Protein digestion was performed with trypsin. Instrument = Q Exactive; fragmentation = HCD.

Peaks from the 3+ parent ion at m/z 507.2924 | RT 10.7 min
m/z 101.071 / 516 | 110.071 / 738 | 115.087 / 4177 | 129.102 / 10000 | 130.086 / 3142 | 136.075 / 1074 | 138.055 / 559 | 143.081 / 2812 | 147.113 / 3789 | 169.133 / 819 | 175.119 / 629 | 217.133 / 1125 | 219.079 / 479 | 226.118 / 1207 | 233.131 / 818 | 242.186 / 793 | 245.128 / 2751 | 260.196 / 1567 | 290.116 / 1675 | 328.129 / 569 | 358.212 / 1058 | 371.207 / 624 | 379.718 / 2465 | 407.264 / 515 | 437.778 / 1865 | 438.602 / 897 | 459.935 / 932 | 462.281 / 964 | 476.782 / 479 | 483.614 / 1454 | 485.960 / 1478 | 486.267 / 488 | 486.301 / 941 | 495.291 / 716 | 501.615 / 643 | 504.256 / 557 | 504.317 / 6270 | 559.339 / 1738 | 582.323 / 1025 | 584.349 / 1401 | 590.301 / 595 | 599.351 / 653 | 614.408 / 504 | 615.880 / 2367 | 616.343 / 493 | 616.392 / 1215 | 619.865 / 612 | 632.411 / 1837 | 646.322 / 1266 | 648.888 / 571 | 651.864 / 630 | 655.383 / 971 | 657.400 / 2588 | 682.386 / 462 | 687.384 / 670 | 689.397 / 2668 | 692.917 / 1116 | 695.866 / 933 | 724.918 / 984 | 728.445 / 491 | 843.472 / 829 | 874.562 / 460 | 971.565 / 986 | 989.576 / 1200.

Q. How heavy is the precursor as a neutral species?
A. Multiplying (m/z − 1.00728) by 3 gives a neutral mass of 1518.855 Da.

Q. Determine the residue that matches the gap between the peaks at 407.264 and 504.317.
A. Between the peaks lies a gap of 97.053, matching proline (P), for which the residue mass is 97.053.

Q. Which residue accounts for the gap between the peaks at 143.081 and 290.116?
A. Peak-to-peak difference 147.035; matches methionine (M) with oxidation, residue mass 147.035.

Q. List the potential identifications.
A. AAM[Oxidation]LKDNKKPFIK
Confidence: 99%

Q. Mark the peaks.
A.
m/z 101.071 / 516 [?] | 110.071 / 738 [?] | 115.087 / 4177 [a2] | 129.102 / 10000 [y1-H2O] | 130.086 / 3142 [y1-NH3] | 136.075 / 1074 [?] | 138.055 / 559 [?] | 143.081 / 2812 [b2] | 147.113 / 3789 [y1] | 169.133 / 819 [?] | 175.119 / 629 [?] | 217.133 / 1125 [int PF-CO] | 219.079 / 479 [int AM[Oxidation]] | 226.118 / 1207 [b3-CH4SO] | 233.131 / 818 [?] | 242.186 / 793 [y2-H2O] | 245.128 / 2751 [int PF] | 260.196 / 1567 [y2] | 290.116 / 1675 [b3] | 328.129 / 569 [?] | 358.212 / 1058 [int PFI] | 371.207 / 624 [?] | 379.718 / 2465 [?] | 407.264 / 515 [y3] | 437.778 / 1865 [y7++] | 438.602 / 897 [?] | 459.935 / 932 [y11+++] | 462.281 / 964 [?] | 476.782 / 479 [?] | 483.614 / 1454 [y12+++] | 485.960 / 1478 [precursor-CH4SO+++] | 486.267 / 488 [int KDNK] | 486.301 / 941 [?] | 495.291 / 716 [y8++] | 501.615 / 643 [precursor-NH3+++] | 504.256 / 557 [?] | 504.317 / 6270 [y4] | 559.339 / 1738 [y9++] | 582.323 / 1025 [b6-CH4SO] | 584.349 / 1401 [?] | 590.301 / 595 [?] | 599.351 / 653 [?] | 614.408 / 504 [?] | 615.880 / 2367 [y10++] | 616.343 / 493 [?] | 616.392 / 1215 [?] | 619.865 / 612 [?] | 632.411 / 1837 [y5] | 646.322 / 1266 [b6] | 648.888 / 571 [?] | 651.864 / 630 [?] | 655.383 / 971 [?] | 657.400 / 2588 [y11-CH4SO++] | 682.386 / 462 [?] | 687.384 / 670 [b12++] | 689.397 / 2668 [y11++] | 692.917 / 1116 [y12-CH4SO++] | 695.866 / 933 [?] | 724.918 / 984 [y12++] | 728.445 / 491 [?] | 843.472 / 829 [?] | 874.562 / 460 [?] | 971.565 / 986 [y8-H2O] | 989.576 / 1200 [y8].